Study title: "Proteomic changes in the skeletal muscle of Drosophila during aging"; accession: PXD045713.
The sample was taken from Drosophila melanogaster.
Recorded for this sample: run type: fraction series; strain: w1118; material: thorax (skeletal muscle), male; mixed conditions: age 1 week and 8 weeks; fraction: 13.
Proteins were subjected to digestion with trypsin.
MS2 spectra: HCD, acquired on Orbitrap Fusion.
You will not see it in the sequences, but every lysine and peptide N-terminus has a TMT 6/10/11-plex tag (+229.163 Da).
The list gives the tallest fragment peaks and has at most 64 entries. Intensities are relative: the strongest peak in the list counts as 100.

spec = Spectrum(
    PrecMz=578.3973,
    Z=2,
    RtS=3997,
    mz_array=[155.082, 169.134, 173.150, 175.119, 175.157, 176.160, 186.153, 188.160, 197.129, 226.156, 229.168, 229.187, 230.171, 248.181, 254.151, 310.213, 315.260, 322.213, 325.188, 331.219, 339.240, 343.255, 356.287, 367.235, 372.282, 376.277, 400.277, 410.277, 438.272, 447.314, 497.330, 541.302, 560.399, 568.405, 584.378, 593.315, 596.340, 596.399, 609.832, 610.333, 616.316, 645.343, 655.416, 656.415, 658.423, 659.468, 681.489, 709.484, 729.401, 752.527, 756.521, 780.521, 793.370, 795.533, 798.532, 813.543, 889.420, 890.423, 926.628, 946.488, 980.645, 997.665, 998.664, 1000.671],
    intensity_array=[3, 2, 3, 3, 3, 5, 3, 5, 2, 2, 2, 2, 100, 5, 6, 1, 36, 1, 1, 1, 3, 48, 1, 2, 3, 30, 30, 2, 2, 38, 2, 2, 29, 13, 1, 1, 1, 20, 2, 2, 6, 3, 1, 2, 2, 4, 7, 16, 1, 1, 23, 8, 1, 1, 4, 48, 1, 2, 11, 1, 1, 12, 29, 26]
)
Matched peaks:
376.28	y1 +K
447.31	y2 +A
560.40	y3 +I
659.47	y4 +V
756.52	y5 +P
813.54	y6 +G
343.26	b1 +L
400.28	b2 +G
497.33	b3 +P
596.40	b4 +V
709.48	b5 +I
780.52	b6 +A
315.26	a1
372.28	a2
568.41	a4
681.49	a5
752.53	a6
155.08	internal GP
169.13	internal PV-CO
197.13	internal PV
254.15	internal GPV
310.21	internal PVI
367.24	internal GPVI
230.17	cleaved tag
Peptide candidates: {"LGPVIAK": "99%"}
Modifications: only the fixed ones | Chemical formula: C49[13C]8H100N10[15N]2O12 | Precursor error: +0.7 ppm | Explained intensity: 75% | Bonds covered: 6 of 6 | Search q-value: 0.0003 | Organism: Drosophila melanogaster | Observed mass: 1154.780 Da